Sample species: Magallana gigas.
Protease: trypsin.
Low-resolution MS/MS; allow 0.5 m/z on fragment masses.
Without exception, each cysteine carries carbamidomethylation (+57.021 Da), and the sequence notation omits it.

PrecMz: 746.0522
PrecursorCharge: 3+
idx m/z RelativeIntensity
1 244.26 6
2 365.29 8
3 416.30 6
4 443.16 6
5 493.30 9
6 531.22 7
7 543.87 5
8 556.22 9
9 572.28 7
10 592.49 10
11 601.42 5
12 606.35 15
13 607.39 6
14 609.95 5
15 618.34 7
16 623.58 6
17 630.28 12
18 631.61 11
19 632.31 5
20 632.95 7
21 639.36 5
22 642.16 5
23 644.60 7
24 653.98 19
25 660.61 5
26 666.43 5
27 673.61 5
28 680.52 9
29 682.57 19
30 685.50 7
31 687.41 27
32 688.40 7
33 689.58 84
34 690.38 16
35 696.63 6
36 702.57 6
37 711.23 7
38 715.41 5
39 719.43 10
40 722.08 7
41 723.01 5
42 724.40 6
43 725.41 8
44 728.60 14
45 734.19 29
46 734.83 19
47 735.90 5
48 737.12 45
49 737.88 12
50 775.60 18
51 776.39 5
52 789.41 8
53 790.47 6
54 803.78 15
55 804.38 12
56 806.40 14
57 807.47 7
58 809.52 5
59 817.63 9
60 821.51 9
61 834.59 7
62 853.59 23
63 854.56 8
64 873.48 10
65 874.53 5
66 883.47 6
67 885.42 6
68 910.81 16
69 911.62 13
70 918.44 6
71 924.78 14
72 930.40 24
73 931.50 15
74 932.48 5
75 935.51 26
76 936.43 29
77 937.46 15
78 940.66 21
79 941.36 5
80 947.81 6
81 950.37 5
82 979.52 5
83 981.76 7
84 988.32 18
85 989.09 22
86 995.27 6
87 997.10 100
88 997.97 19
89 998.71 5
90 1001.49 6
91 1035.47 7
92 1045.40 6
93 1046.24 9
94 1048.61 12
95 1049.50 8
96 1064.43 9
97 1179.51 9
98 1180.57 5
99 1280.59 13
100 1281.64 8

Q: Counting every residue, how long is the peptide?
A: 21 residues long.

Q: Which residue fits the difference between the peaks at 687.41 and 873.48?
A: Gap: 186.07 | Match: tryptophan (W) | Residue mass: 186.08

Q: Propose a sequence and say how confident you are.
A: M(+15.99)LPEVNHIVSVAGWGVDPATK (near certain)

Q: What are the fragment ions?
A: y4 416.30; y5 531.22; b11++ 618.34; y6 630.28; b12++ 653.98; b13++ 682.57; y7 687.41; y7 13C 688.40; b14++ 775.60; b15++ 803.78; b16++ 853.59; y8 873.48; y8 13C 874.53; b17++ 910.81; y9 930.40; y9 13C 931.50; y10 1001.49

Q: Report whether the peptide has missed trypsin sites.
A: It has none.

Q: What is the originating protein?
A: cathepsin X (A0A8W8K2C9), residues 733 to 753; the same sequence is also encoded elsewhere (other genes: 4).

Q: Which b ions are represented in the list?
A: b11, b12, b13, b14, b15, b16 and b17.